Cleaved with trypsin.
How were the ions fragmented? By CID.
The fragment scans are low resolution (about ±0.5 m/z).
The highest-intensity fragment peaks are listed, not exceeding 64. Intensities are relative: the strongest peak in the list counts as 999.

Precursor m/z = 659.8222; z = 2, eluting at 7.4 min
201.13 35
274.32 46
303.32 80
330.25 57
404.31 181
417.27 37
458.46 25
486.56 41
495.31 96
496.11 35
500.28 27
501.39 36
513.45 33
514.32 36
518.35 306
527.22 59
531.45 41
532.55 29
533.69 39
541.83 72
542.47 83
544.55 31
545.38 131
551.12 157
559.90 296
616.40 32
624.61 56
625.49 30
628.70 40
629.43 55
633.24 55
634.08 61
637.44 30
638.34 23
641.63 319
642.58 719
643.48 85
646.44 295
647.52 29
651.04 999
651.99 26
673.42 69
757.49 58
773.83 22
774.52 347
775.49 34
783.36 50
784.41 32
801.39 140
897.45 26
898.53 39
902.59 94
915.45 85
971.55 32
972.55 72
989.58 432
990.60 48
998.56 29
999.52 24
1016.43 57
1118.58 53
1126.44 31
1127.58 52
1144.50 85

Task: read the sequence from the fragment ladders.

Precursor record: m/z 659.8222 | charge 2+ | neutral mass 1317.630 Da.

y ions, from the C-terminus, starting at water plus a proton (19.018):
y2 303.32: +284.30 = perhaps F + H, or H + M(+15.99), or K/Q + R (order unknown)
y3 404.31: +100.99 = T
y4 518.35: +114.04 = N
y5 646.44: +128.09 = K/Q
y6 774.52: +128.08 = K/Q
y7 902.59: +128.07 = K/Q
y8 989.58: +86.99 = S
y9 1118.58: +129.00 = E
What remains between the final y ion and the whole peptide (MH+)? 200.06 = perhaps A + E, or C + P, or L/I + S, or T + V (order unknown)

In the b series, reading runs from the N-terminus and begins at a proton (1.007):
b2 201.13: +200.12 = perhaps A + E, or C + P, or L/I + S, or T + V (order unknown)
b3 330.25: +129.12 = E
b4 417.27: +87.02 = S
b5 545.38: +128.11 = K/Q
b6 673.42: +128.04 = K/Q
b7 801.39: +127.97 = K/Q
b8 915.45: +114.06 = N
b9 1016.43: +100.98 = T
b10 1144.50: +128.07 = K/Q
The whole peptide (MH+ - H2O) lies 156.13 above the last b ion, matching R

The steps fix <gap 200.12>ES(K/Q)(K/Q)(K/Q)NT(K/Q)R, where a mass stands for residues that they leave open.

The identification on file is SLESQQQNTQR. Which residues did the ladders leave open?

SL weighs 200.116, for the gap of 200.12.
Calculated mass 1317.627 Da; observed 1317.630 Da.

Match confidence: very strong
Identified fragments: 303.32 is y2; 404.31 is y3; 518.35 is y4; 646.44 is y5; 774.52 is y6; 902.59 is y7; 989.58 is y8; 495.31 is y8^2; 1118.58 is y9; 559.90 is y9^2; 616.40 is y10^2; 201.13 is b2; 330.25 is b3; 417.27 is b4; 545.38 is b5; 673.42 is b6; 801.39 is b7; 915.45 is b8; 1016.43 is b9; 1144.50 is b10; 500.28 is y4-18; 501.39 is y4-17; 629.43 is y5-17; 757.49 is y6-17; 971.55 is y8-18; 972.55 is y8-17; 551.12 is y9-18^2; 897.45 is b8-18; 898.53 is b8-17; 998.56 is b9-18; 1127.58 is b10-17; 651.04 is p-18^2; 647.52 is y5+i; 775.49 is y6+i; 990.60 is y8+i